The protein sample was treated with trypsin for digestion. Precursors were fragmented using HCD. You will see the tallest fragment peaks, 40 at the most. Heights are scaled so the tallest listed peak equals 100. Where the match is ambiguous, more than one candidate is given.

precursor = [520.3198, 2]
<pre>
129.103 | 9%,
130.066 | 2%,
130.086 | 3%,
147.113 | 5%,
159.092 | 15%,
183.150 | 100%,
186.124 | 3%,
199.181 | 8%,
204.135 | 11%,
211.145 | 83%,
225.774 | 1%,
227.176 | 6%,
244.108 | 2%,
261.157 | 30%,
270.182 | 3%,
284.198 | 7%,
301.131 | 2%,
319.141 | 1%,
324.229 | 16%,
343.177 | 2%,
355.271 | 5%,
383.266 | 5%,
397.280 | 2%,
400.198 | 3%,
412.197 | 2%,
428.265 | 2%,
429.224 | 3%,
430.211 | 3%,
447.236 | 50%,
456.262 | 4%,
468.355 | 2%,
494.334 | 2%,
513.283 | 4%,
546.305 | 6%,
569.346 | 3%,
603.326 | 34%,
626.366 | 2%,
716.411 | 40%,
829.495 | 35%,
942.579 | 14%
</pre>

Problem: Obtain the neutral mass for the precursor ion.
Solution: Mass (neutral) 1038.625 Da, computed as (m/z − 1.00728) × 2.

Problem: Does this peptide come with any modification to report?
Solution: None to report.

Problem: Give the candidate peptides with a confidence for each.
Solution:
  PLILGVWGGK (confidence 99%)

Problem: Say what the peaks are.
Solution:
m/z 183.150: a2
m/z 211.145: b2
m/z 447.236: y4
m/z 716.411: y7
m/z 829.495: y8
m/z 603.326: y6
m/z 261.157: y3
m/z 324.229: b3
m/z 159.092: imm W
m/z 942.579: y9
m/z 204.135: y2
m/z 129.103: y1-H2O
m/z 199.181: internal-LI-CO
m/z 284.198: internal-ILG
m/z 227.176: internal-LI
m/z 546.305: y5
m/z 383.266: internal-ILGV
m/z 147.113: y1
m/z 456.262: internal-LGVW
m/z 130.086: y1-NH3
m/z 400.198: internal-GVWG
m/z 270.182: internal-LGV
m/z 186.124: y2-H2O
m/z 430.211: y4-NH3
m/z 429.224: y4-H2O
m/z 343.177: internal-GVW
m/z 301.131: internal-WGG
m/z 397.280: internal-LILG
m/z 244.108: internal-WG
m/z 494.334: b5

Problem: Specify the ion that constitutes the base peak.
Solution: The ion at m/z 183.150 is a2, corresponding to the first 2 residues (PL), charge 1+, minus CO.

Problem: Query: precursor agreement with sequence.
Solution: A theoretical m/z of 520.3186 puts the error at +2.4 ppm.

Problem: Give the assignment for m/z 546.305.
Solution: Ion y5 is the peak at m/z 546.305: the last 5 residues (VWGGK), charge 1+.

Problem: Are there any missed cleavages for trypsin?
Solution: Missed cleavages: none.